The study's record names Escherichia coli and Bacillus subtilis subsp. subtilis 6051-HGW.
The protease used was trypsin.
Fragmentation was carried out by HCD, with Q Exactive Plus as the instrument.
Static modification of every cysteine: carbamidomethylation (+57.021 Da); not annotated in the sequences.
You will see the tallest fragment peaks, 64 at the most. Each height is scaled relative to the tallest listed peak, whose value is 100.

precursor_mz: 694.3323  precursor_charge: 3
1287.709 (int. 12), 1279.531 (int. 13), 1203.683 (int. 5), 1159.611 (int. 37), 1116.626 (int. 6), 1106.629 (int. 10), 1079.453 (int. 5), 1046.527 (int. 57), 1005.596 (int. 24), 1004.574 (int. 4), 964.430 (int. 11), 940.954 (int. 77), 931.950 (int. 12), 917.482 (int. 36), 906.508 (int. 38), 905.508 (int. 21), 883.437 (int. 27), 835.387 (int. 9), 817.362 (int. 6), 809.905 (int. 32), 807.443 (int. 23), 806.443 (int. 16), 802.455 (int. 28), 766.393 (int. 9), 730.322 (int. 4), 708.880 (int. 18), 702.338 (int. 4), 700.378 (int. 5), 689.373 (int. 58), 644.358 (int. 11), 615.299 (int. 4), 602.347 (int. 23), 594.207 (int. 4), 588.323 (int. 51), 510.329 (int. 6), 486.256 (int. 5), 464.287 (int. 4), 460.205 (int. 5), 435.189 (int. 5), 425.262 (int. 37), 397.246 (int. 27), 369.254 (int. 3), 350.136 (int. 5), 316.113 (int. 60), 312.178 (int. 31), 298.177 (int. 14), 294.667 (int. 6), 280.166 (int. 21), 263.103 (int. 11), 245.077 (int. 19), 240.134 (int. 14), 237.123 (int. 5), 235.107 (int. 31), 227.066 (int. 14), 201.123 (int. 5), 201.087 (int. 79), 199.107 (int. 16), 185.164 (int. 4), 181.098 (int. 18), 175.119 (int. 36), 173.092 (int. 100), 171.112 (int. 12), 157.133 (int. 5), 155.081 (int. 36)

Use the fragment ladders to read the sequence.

Precursor record: m/z 694.3323 | charge 3+ | neutral mass 2079.975 Da.

y ions, from the C-terminus, starting at water plus a proton (19.018):
y1 175.119: +156.101 = R
y2 312.178: +137.059 = H
y3 425.262: +113.084 = L/I
y4 588.323: +163.061 = Y
y5 689.373: +101.050 = T
y6 802.455: +113.082 = L/I
y7 917.482: +115.027 = D
y8 1046.527: +129.045 = E
y9 1159.611: +113.084 = L/I
y10 1287.709: +128.098 = K
MH+ - last y ion: 793.27 = an open gap

Take a proton (1.007) as the start and read the b series from the N-terminus:
b2 201.087: +200.080 = a gap consistent with A + E
b3 316.113: +115.026 = D
b? 1279.531: +963.418 = an open gap

Joining the ladders at b 316.113 and y 1287.709: 478.17 = an open gap

So far the sequence reads [gap 200.080]D[gap 478.17]KLEDLTYLHR, with masses in place of the unread parts. I and L are not distinguished.

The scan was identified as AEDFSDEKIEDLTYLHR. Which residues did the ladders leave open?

200.080 = AE (calculated 200.080)
478.17 = FSDE (calculated 478.170)
Its calculated mass is 2079.975 Da, and the precursor gives 2079.975.

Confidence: firm, 99%
Assignments:
- y1, 175.119
- y2, 312.178
- y3, 425.262
- y4, 588.323
- y4 2+, 294.667
- y5, 689.373
- y6, 802.455
- y7, 917.482
- y8, 1046.527
- y9, 1159.611
- y10, 1287.709
- y10 2+, 644.358
- y11 2+, 708.880
- y12 2+, 766.393
- y13 2+, 809.905
- y14 2+, 883.437
- y15 2+, 940.954
- b2, 201.087
- b3, 316.113
- b11, 1279.531
- y15-H2O 2+, 931.950
- a2, 173.092
- int. ED-H2O, 227.066
- int. FS, 235.107
- int. ED, 245.077
- int. DF, 263.103
- int. DFS, 350.136
- int. SDEK, 460.205
- int. DEKI, 486.256